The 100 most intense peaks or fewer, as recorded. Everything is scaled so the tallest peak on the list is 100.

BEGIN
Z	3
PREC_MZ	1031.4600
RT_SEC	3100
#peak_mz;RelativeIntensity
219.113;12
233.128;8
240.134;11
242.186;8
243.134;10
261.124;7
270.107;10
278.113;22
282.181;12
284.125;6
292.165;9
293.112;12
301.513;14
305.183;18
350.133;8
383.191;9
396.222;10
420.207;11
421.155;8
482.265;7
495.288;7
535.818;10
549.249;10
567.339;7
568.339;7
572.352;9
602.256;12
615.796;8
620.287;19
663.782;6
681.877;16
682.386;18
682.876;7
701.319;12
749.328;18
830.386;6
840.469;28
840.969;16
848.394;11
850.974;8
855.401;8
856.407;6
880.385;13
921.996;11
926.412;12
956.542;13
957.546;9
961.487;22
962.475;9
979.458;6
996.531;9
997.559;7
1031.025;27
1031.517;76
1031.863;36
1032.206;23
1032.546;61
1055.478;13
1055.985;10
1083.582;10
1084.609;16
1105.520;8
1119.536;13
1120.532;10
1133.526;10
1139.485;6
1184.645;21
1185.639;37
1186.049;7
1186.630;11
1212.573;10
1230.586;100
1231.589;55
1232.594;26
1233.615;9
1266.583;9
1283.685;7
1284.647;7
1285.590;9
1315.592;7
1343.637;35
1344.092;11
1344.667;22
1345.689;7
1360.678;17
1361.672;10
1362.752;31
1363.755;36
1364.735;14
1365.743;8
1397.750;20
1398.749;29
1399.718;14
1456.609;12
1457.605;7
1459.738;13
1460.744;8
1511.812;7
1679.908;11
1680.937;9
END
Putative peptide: GGYEGPYC[Carbamidomethyl]VGC[Carbamidomethyl]EEYKLPGDLVEAEDGTK
Match confidence: 99%
Competing matches: n/a
Modified residues: carbamidomethylation on C8 and carbamidomethylation on C11
Theoretical neutral mass: 3091.3427 Da
Error: +5.0 ppm
Intensity explained: 27%
Bonds covered: 12 of 27
Fragment ions:
270.107: internal PGD
278.113: b3
284.125: internal EGP
305.183: y3
350.133: internal GYE
383.191: internal LPGD
420.207: y4
421.155: internal PYC[Carbamidomethyl]
549.249: y5
615.796: y12 2+
620.287: y6
749.328: y7
830.386: y8-H2O
848.394: y8
961.487: y9
1055.478: y19 2+
1055.985: y19 2+ 13C
1133.526: y11
1212.573: y12-H2O
1230.586: y12
1231.589: y12 13C
1232.594: y12 13C2
1266.583: y22 2+

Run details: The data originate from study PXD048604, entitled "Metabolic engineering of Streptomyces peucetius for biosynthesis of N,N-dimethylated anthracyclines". The biological material was derived from Streptomyces peucetius subsp. caesius. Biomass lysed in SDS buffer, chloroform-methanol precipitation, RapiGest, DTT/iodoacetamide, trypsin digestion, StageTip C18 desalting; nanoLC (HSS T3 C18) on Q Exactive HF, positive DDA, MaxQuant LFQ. The sample was digested using trypsin. The spectra come from Q Exactive HF, and fragmentation was by HCD.